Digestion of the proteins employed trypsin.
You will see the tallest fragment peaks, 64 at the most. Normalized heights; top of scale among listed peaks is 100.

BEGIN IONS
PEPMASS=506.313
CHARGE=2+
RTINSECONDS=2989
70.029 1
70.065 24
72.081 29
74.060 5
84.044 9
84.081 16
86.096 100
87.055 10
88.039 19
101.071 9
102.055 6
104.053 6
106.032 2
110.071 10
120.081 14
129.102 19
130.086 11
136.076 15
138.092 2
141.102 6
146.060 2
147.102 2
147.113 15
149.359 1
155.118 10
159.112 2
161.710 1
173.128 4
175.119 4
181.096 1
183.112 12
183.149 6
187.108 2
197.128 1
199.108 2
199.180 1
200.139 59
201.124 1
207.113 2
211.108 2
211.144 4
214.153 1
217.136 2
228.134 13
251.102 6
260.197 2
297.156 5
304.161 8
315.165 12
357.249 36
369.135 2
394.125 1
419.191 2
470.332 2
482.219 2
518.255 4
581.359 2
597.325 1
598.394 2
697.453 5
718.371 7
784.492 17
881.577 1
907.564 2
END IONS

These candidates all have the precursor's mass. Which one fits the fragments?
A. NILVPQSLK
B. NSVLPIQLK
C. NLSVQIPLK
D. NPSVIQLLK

Result: C, NLSVQIPLK.

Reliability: 99%
Assigned peaks: {"imm. L/I": 86.096, "a2+": 200.139, "y3+": 357.249, "imm. V": 72.081, "imm. P": 70.065, "y1-H2O+": 129.102, "y7+": 784.492, "imm. K-NH3": 84.081, "y1+": 147.113, "b2+": 228.134, "internal-LS-H2O": 183.112, "b3+": 315.165, "y1-NH3+": 130.086, "a1+": 87.055, "imm. Q": 101.071, "imm. Q-NH3": 84.044, "internal-IP-CO": 183.149, "y6+": 697.453, "b3-H2O+": 297.156, "internal-IP": 211.144, "internal-LS-CO": 173.128, "internal-SV": 187.108, "y4+": 470.332, "y5+": 598.394, "y5-NH3+": 581.359, "b2-NH3+": 211.108, "internal-SV-CO": 159.112, "y2+": 260.197, "internal-LS": 201.124}